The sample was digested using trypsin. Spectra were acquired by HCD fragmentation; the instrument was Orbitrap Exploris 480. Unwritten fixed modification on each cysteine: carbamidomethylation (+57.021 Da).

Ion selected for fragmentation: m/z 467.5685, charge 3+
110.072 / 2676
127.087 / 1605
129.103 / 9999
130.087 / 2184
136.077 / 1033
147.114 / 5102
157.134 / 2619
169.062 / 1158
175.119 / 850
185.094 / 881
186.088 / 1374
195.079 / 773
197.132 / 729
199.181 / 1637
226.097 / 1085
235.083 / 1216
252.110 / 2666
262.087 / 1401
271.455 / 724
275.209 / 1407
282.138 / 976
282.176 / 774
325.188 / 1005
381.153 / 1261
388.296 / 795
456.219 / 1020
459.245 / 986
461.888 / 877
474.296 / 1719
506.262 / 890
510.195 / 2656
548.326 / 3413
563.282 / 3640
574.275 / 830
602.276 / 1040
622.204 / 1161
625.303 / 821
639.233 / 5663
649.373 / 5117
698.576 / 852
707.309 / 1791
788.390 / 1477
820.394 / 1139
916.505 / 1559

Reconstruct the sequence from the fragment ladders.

The precursor ion at m/z 467.5685 carries charge 3+, so its neutral mass is 1399.684 Da.

y ladder from the C-terminus, baseline water + proton = 19.018:
y1 147.114: +128.096 = K
y2 275.209: +128.095 = K
y3 388.296: +113.087 = L/I
y4 548.326: +160.030 = C(+57.02)
y5 649.373: +101.047 = T
From the last y ion to the whole peptide (MH+): 751.32 = an open gap

b ladder from the N-terminus, baseline proton = 1.007:
b2 252.110: +251.103 = possibly H + N (order not shown)
b3 381.153: +129.043 = E
b4 510.195: +129.042 = E
b5 639.233: +129.038 = E

The complement of y 649.373 lies 113.09 from b 639.233: L/I

These steps get as far as [251.103]EEELTCLKK, leaving the gaps open. L = Leu or Ile.

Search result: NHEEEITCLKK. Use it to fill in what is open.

The gap of 251.103 is NH, calculated 251.102.
Whole peptide: calculated 1399.677 Da, measured 1399.684.

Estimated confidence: 99%
Annotated peaks: 147.114 = y1 +K; 275.209 = y2 +K; 388.296 = y3 +L; 548.326 = y4 +C; 649.373 = y5 +T; 325.188 = y5 2+; 252.110 = b2 +NH; 381.153 = b3 +E; 510.195 = b4 +E; 639.233 = b5 +E; 129.103 = y1-H2O; 130.087 = y1-NH3; 235.083 = b2-NH3; 461.888 = p-NH3 3+; 262.087 = int. TC; 110.072 = immonium H